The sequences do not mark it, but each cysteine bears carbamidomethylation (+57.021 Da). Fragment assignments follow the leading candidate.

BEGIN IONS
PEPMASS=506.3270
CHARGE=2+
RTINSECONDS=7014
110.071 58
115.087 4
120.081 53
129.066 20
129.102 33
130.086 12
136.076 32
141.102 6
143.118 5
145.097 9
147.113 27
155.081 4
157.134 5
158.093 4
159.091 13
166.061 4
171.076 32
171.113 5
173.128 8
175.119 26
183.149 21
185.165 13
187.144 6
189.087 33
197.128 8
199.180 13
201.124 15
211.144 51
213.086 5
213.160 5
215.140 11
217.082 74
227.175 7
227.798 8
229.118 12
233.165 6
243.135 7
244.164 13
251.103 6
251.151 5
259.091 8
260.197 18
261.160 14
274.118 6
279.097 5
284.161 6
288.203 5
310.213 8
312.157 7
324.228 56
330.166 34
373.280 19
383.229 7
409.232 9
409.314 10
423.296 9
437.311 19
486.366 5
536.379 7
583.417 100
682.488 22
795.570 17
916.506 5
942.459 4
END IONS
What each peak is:
mz,ion
147.113,y1
260.197,y2
373.280,y3
486.366,y4
583.417,y5
682.488,y6
795.570,y7
217.082,b2
330.166,b3
129.102,y1-H2O
130.086,y1-NH3
312.157,b3-H2O
189.087,a2
310.213,internal-LVP
324.228,internal-PLL
423.296,internal-LVPL
437.311,internal-PLLL
Candidate sequences: {"TDLVPLLLK": "very high, 99%"}
PTMs: none; Backbone bonds with an ion: 7 of 8; Species: Mus musculus; Observed mass: 1010.639 Da; Order taken from the database: T1-D2

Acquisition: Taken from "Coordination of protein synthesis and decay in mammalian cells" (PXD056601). Sample: Mus musculus. Protease for the digest: trypsin. Instrument: Orbitrap Exploris 480; fragmentation: HCD.